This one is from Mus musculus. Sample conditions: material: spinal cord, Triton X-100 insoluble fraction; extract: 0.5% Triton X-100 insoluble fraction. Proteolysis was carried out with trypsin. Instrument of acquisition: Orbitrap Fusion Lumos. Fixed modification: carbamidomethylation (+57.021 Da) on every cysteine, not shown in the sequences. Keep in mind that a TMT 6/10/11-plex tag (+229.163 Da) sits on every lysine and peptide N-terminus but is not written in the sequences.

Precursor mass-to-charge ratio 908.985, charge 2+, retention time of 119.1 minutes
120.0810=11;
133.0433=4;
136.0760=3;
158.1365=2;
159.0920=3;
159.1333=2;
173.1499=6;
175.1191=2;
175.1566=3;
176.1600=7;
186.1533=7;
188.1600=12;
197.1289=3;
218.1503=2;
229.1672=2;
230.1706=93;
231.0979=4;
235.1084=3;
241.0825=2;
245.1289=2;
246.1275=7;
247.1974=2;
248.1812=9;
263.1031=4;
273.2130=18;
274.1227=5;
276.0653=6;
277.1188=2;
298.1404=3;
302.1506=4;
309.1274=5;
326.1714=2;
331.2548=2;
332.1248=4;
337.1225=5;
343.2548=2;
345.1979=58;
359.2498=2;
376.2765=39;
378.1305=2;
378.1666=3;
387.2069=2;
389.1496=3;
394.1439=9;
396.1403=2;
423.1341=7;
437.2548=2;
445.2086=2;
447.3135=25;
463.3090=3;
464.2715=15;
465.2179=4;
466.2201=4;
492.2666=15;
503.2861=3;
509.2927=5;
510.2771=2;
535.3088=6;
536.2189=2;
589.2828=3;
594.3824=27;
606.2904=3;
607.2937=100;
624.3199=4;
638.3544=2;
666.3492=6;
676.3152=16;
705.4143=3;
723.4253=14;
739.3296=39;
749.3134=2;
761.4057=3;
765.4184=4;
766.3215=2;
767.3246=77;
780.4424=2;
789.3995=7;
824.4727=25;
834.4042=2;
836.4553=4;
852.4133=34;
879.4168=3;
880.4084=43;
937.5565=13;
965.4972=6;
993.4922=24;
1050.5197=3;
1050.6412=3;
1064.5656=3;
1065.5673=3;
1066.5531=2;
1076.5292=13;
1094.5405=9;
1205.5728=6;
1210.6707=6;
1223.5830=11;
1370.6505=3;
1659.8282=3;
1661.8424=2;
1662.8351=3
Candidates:
* DFDCIITEFAK (confidence 99%)
Calculated mass: 1815.9483 Da | Cleavages seen: 10 of 10 | Neutral mass: 1815.955 Da | Order taken from the database: none
Assignments: 120.0810 -> Imm-F; 133.0433 -> Imm-C(cam); 230.1706 -> tag ion; 231.0979 -> internal TE; 235.1084 -> internal FD-CO; 246.1275 -> internal CI-CO; 263.1031 -> internal FD; 274.1227 -> internal CI; 276.0653 -> internal DC; 277.1188 -> internal EF; 345.1979 -> b1; 359.2498 -> y1-NH3; 376.2765 -> y1; 378.1666 -> internal TEF; 387.2069 -> internal CII; 389.1496 -> internal DCI; 423.1341 -> internal FDC; 447.3135 -> y2; 464.2715 -> a2; 492.2666 -> b2; 536.2189 -> internal FDCI; 589.2828 -> b3-H2O; 594.3824 -> y3; 607.2937 -> b3; 705.4143 -> y4-H2O; 723.4253 -> y4; 739.3296 -> a4; 749.3134 -> b4-H2O; 767.3246 -> b4; 824.4727 -> y5; 852.4133 -> a5; 880.4084 -> b5; 937.5565 -> y6; 965.4972 -> a6; 993.4922 -> b6; 1050.6412 -> y7; 1076.5292 -> b7-H2O; 1094.5405 -> b7; 1205.5728 -> b8-H2O; 1210.6707 -> y8; 1223.5830 -> b8; 1370.6505 -> b9